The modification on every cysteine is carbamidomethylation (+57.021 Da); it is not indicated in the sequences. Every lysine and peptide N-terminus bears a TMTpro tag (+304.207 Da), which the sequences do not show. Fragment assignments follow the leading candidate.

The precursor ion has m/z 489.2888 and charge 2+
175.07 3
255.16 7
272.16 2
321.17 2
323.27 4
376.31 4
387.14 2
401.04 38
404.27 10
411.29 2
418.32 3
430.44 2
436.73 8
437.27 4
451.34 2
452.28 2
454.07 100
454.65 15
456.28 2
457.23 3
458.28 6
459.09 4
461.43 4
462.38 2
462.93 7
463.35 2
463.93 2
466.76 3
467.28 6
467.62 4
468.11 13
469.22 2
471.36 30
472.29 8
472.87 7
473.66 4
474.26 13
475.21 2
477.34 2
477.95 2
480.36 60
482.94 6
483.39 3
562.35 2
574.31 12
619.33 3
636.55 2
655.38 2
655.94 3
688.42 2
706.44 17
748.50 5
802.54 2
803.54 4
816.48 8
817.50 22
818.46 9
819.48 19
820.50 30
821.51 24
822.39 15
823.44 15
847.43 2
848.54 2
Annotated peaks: 175.07: y_1, 255.16: y_2-NH3, 272.16: y_2, 376.31: a_1, 404.27: b_1, 461.43: b_2, 480.36: precursor-H2O²⁺, 562.35: b_3, 574.31: y_6, 619.33: b_4, 688.42: b_5-H2O, 706.44: b_5, 803.54: b_6
Proposed peptide: VGTGSPR
Probability correct: 0.98
Modified residues: only the fixed ones
Formula: C35[13C]7H73N11[15N]2O13
Mass error: +0.4 ppm
Share of listed intensity explained: 21%
Cleavages seen: 6 of 6
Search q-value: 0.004
Source protein: Porphobilinogen deaminase (hemC, A0ABY3WDH2)
Protein positions: 126-132
Taxon: Streptomyces formicae
Order not shown by the fragments: none

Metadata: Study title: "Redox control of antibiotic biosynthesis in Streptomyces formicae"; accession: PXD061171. Taxon: Streptomyces formicae. Sample details: material: whole-cell biomass; medium: SFM agar; time: 5 days growth. For digestion, trypsin was used. Spectra from Orbitrap Eclipse, fragmentation method CID. The fragment scans are low resolution (about ±0.5 m/z).